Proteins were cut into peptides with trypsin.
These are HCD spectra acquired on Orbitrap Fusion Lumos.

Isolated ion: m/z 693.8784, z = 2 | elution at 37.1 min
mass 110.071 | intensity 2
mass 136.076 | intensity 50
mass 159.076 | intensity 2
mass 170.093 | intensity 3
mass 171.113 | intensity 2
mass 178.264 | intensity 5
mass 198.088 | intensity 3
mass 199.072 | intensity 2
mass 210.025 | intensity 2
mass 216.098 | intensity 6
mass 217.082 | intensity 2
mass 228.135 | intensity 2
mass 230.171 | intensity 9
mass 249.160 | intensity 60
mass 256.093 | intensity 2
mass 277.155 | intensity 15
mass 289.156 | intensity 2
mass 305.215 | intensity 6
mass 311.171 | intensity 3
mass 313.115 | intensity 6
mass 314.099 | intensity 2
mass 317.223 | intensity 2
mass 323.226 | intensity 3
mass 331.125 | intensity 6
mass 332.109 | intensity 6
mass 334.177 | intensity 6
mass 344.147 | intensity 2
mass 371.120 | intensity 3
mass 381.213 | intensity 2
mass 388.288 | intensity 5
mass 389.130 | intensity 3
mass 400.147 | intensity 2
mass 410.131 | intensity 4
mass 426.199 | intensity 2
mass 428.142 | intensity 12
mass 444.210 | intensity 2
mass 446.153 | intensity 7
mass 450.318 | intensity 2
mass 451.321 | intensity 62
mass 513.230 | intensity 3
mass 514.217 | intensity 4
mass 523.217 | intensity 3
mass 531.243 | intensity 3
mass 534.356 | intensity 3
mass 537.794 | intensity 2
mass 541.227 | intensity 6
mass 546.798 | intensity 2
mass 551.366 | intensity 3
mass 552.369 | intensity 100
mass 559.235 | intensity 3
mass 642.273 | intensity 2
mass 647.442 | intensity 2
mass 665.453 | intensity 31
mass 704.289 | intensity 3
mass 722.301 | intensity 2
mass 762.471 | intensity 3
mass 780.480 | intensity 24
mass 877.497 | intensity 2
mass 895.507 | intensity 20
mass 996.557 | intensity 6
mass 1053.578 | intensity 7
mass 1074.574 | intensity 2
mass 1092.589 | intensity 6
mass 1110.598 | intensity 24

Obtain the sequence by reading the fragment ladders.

The precursor ion at m/z 693.8784 carries charge 2+, so its neutral mass is 1385.742 Da.

y ladder, read from the C-terminal end, beginning with water plus a proton (19.018):
y1 451.321: +432.303 = K(+304.21)
y2 552.369: +101.048 = T
y3 665.453: +113.084 = L/I
y4 780.480: +115.027 = D
y5 895.507: +115.027 = D
y6 996.557: +101.050 = T
y7 1053.578: +57.021 = G
y8 1110.598: +57.020 = G
Last y ion to MH+: 276.15 = tentatively L/I + Y, order unknown

b series, reading in from the N-terminus, initial value a proton (1.007):
b2 277.155: +276.148 = tentatively L/I + Y, order unknown
b3 334.177: +57.022 = G
b(n) 722.301: +388.124 = an open gap
From the last b ion up to MH+ less water: 646.44 = an open gap

Sequence with mass gaps: <276.148>GGTDDLTK(tmtpro). Leu and Ile weigh the same, so both are written L.

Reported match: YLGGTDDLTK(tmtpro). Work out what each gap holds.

YL weighs 276.147, for the gap of 276.148.
Peptide mass: 1385.736 Da (calculated).

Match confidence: 99%
Fragment ions: 136.08 -> Y immonium, 159.08 -> internal-GT, 171.11 -> internal-LG, 198.09 -> internal-GGT-H2O, 199.07 -> internal-TD-H2O, 216.10 -> internal-GGT, 217.08 -> internal-TD, 228.14 -> internal-LGG, 249.16 -> a2, 277.16 -> b2, 305.22 -> cleaved tag, 314.10 -> internal-TDD-H2O, 331.13 -> internal-GGTD, 332.11 -> internal-TDD, 334.18 -> b3, 344.15 -> internal-DDL, 389.13 -> internal-GTDD, 451.32 -> y1, 534.36 -> y2-H2O, 546.80 -> y8-H2O 2+, 552.37 -> y2, 647.44 -> y3-H2O, 665.45 -> y3, 704.29 -> b7-H2O, 722.30 -> b7, 762.47 -> y4-H2O, 780.48 -> y4, 877.50 -> y5-H2O, 895.51 -> y5, 996.56 -> y6, 1053.58 -> y7, 1092.59 -> y8-H2O, 1110.60 -> y8